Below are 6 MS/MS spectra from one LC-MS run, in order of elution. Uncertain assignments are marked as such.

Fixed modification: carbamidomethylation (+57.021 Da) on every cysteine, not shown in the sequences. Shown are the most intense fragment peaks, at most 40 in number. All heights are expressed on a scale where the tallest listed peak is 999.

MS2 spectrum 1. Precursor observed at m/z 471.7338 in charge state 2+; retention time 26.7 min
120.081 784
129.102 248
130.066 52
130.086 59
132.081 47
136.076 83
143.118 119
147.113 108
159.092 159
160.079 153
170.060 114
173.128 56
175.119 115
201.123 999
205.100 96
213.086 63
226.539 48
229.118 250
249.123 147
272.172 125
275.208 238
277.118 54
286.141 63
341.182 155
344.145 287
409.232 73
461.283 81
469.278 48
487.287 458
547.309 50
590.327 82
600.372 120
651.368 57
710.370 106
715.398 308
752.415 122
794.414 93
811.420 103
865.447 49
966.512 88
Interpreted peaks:
147.113	y1
547.309	y5
710.370	y6
811.420	y7
129.102	y1-H2O
130.086	y1-NH3
205.100	a2
136.076	imm. Y
Candidate: MTYTEAVK - fairly confident, 90%
Modified residues: none
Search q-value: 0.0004
Protein: Asparagine--tRNA ligase (asnS, H9UDQ9)
Taxon: Fervidobacterium pennivorans
Probable second peptide in the scan: DLDIPDKK (2+), giving b2 229.118, y2 275.208, b3 344.145, y4 487.287, y5 600.372, y6 715.398

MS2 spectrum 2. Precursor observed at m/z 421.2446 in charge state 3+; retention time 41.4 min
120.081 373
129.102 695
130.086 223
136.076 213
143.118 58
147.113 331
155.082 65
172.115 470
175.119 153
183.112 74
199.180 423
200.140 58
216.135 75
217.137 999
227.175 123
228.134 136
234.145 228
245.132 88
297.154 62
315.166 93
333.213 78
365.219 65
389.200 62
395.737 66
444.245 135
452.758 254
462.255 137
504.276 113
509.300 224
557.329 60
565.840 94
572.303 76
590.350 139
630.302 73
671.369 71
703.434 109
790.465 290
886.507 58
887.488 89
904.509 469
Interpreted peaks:
147.113	y1
234.145	y2
333.213	y3
462.255	y4
590.350	y5
703.434	y6
790.465	y7
395.737	y7^2+
904.509	y8
452.758	y8^2+
509.300	y9^2+
565.840	y10^2+
245.132	b2
129.102	y1-H2O
130.086	y1-NH3
216.135	y2-H2O
444.245	y4-H2O
886.507	y8-H2O
887.488	y8-NH3
557.329	y10-NH3^2+
217.137	a2
199.180	internal II-CO
200.140	internal IN-CO
227.175	internal II
228.134	internal IN
297.154	internal INS-H2O
315.166	internal INS
Candidate: MIINSLKEVSK - confident, 99%
Modified residues: none
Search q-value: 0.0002
Protein: ABC-type metal ion transport system, periplasmic component/surface adhesin (Ferpe_1190, H9UCP0)
Taxon: Fervidobacterium pennivorans

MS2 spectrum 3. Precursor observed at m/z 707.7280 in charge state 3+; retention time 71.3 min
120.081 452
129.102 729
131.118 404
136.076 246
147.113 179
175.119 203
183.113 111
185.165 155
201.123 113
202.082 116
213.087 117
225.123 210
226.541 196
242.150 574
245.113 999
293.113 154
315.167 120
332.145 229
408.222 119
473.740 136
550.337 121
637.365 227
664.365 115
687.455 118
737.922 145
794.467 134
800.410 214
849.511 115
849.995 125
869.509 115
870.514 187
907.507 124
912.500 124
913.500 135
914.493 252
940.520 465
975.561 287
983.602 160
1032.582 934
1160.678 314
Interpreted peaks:
175.119	y1
550.337	y4
975.561	y8
1032.582	y9
1160.678	y10
737.922	y13^2+
794.467	y14^2+
940.520	y16^2+
242.150	b2
225.123	b2-NH3
315.167	internal LSN
136.076	imm. Y
Candidate: IQYELSNLKGPQTVVYLR - fairly confident, 90%
Modified residues: none
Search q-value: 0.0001
Protein: Fe-S oxidoreductase (Ferpe_0402, H9UAJ9)
Taxon: Fervidobacterium pennivorans

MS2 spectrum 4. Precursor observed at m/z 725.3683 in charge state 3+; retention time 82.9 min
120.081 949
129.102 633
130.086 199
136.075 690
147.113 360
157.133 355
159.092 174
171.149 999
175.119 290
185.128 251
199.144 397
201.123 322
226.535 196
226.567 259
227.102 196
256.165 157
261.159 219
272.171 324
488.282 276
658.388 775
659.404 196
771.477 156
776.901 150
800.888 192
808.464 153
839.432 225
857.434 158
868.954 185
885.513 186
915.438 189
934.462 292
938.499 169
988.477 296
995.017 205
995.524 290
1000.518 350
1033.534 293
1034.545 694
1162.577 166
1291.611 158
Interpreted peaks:
147.113	y1
808.464	y7
1034.545	y9
988.477	y16^2+
199.144	b2
800.888	b13^2+
857.434	b14^2+
129.102	y1-H2O
130.086	y1-NH3
171.149	a2
120.081	imm. F
136.075	imm. Y
Candidate: VVFDIHEYHPESFLNSLK - fairly confident, 90%
Modified residues: none
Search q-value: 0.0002
Protein: Glycosyl transferase group 1 (Ferpe_1110, H9UCG9)
Taxon: Fervidobacterium pennivorans

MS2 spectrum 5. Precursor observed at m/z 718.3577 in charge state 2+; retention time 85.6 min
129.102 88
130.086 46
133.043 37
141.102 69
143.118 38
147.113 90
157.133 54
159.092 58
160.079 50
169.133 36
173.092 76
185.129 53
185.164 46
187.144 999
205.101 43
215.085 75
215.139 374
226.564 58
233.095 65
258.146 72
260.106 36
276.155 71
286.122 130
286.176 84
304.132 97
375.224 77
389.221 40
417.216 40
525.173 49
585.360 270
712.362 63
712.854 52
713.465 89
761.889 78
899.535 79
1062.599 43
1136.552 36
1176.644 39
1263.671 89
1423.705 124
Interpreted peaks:
147.113	y1
1136.552	y9
129.102	y1-H2O
130.086	y1-NH3
159.092	imm. W
Candidate: IWNEEVEEIFK - tentative, 60%

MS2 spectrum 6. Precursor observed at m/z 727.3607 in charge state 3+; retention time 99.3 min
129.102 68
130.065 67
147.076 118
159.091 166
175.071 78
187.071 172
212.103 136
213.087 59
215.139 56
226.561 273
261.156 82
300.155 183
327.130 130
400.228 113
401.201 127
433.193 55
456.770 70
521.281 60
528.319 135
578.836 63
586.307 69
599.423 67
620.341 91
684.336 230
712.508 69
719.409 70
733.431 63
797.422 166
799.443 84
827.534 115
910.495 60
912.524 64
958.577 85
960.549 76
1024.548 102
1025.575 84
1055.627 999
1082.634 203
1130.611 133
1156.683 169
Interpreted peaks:
261.156	y2
521.281	y4
684.336	y5
797.422	y6
910.495	y7
1024.548	y8
175.071	b2
129.102	y1-H2O
620.341	y5-CH4SO
960.549	y8-CH4SO
147.076	a2
327.130	internal PDN
159.091	imm. W
Candidate: SSPDNPWTTAVNLIYM[Oxidation]LNK - fairly confident, 90%
Modified residues: oxidation on M16
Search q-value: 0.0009
Protein: Serine-pyruvate aminotransferase/archaeal aspartate aminotransferase (Ferpe_0342, H9UAE0)
Taxon: Fervidobacterium pennivorans

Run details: The specimen is from Fervidobacterium pennivorans DSM 9078. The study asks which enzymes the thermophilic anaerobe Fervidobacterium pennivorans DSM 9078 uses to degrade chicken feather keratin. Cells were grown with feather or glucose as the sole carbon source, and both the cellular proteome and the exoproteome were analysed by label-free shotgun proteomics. Sample conditions: strain: DSM 9078; genome: CP003260. Proteins were cut into peptides with trypsin. The mass spectrometer was Orbitrap Exploris 480.